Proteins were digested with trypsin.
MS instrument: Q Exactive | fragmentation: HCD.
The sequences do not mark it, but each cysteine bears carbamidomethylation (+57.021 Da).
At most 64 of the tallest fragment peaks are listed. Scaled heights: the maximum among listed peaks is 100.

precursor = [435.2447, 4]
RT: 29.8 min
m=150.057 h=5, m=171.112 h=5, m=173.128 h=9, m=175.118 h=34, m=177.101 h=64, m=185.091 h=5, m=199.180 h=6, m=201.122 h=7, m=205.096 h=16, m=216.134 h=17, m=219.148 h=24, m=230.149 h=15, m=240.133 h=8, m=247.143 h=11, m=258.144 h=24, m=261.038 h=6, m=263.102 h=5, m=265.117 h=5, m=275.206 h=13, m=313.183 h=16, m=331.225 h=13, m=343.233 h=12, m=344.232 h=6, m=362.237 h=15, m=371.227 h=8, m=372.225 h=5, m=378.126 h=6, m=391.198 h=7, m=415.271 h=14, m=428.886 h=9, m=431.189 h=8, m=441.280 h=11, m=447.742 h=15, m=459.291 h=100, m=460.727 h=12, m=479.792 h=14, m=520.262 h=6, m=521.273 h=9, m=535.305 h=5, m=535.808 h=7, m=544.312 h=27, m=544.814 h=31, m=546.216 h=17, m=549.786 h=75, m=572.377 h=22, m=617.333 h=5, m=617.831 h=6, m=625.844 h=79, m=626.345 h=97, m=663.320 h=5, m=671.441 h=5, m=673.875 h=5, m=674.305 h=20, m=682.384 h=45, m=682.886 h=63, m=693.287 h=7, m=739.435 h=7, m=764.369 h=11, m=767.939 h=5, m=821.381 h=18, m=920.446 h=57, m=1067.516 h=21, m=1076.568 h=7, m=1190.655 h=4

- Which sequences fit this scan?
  {"FVKPAFDDFVLPSKK": "99%"}

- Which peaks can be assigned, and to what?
  a(2) (219.148); y(4)(2+) (230.149); b(2) (247.143); y(2) (275.206); internal-PSK (313.183); y(3) (362.237); internal-FDD (378.126); internal-PAFD (431.189); y(4)-H2O (441.280); y(4) (459.291); b(8)(2+) (460.727); internal-PAFDD (546.216); y(5) (572.377); y(6) (671.441); internal-PAFDDF (693.287); b(8) (920.446); b(9) (1067.516)

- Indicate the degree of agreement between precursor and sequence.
  The error is -0.3 ppm relative to the theoretical m/z of 435.2448.

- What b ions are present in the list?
  b2, b8 and b9.